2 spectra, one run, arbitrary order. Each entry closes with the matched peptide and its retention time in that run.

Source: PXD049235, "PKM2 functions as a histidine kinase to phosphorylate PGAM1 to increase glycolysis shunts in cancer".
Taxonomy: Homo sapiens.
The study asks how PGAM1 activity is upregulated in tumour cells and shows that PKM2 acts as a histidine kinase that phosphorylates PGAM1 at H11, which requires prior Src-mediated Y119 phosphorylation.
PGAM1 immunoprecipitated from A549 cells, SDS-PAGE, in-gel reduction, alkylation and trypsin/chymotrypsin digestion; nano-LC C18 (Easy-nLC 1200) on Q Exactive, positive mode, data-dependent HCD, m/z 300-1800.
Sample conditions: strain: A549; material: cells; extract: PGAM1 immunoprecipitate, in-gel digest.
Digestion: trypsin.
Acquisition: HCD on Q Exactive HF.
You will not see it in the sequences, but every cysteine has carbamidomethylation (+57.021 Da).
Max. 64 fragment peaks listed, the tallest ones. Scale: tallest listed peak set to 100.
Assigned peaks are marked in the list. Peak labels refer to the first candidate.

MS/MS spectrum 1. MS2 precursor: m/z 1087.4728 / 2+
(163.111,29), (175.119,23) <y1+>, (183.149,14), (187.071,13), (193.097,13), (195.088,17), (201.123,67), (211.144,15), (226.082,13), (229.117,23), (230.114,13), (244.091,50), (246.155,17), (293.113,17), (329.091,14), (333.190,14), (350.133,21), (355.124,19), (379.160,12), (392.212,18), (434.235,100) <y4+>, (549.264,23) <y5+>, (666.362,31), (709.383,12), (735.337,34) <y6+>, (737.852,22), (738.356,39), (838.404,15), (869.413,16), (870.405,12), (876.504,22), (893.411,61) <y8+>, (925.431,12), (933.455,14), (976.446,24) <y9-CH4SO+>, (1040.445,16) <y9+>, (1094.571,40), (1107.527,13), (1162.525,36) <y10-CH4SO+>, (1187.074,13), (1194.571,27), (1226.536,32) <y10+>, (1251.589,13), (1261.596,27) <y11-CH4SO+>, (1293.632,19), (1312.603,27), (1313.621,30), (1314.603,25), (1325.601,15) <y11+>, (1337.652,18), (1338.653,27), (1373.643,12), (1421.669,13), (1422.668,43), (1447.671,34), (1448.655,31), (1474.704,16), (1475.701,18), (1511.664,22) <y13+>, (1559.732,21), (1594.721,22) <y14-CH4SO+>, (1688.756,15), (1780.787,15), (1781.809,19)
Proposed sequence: LGQGCFGEVWM[Oxidation]GTWN[Deamidated]GTTR
Probability correct: 98%
Lower-ranked matches: none
Eluted at 62.4 min

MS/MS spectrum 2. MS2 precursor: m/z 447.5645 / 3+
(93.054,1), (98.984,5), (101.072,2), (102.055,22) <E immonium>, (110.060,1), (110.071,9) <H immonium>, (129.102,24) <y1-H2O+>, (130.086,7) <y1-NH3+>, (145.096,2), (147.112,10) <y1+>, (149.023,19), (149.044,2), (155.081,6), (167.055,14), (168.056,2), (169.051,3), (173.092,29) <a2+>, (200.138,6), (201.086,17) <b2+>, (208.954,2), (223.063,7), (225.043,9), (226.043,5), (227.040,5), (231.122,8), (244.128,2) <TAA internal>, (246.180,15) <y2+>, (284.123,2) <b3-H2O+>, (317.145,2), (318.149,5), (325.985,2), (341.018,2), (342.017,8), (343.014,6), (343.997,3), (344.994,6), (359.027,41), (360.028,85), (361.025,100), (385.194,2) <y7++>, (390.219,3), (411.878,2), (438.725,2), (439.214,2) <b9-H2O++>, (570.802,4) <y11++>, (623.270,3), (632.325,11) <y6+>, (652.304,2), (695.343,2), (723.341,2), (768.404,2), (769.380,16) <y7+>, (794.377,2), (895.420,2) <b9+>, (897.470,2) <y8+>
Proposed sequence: AETAAKHGEAQ[Deamidated]VK
Probability correct: 98%
Lower-ranked matches: none
Eluted at 14.3 min